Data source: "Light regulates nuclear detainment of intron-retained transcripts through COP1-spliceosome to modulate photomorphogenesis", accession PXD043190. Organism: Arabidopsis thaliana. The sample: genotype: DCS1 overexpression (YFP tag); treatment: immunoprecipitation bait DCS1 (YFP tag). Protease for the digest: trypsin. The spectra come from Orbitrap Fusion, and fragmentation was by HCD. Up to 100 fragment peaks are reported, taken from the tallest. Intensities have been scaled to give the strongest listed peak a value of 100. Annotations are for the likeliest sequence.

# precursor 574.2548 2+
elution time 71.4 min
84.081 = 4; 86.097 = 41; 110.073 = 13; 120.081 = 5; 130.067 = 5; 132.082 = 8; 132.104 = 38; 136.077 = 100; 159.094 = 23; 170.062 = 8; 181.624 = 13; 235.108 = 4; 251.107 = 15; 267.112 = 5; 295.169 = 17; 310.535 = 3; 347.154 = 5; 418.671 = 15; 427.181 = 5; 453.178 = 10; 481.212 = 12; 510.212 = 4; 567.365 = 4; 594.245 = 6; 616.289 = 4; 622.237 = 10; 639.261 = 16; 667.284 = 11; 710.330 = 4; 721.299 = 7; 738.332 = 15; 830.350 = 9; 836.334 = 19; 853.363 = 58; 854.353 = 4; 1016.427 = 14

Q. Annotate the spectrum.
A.
132.104,y(1)
295.169,y(2)
510.212,b(4)
639.261,b(5)
738.332,b(6)
853.363,b(7)
427.181,b(7)^2
1016.427,b(8)
267.112,int(EH)
453.178,int(GEHE)
481.212,int(HEVD)
86.097,immonium L/I
110.073,immonium H
136.077,immonium Y
159.094,immonium W

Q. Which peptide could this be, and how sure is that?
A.
- WGEHEVDYL	99%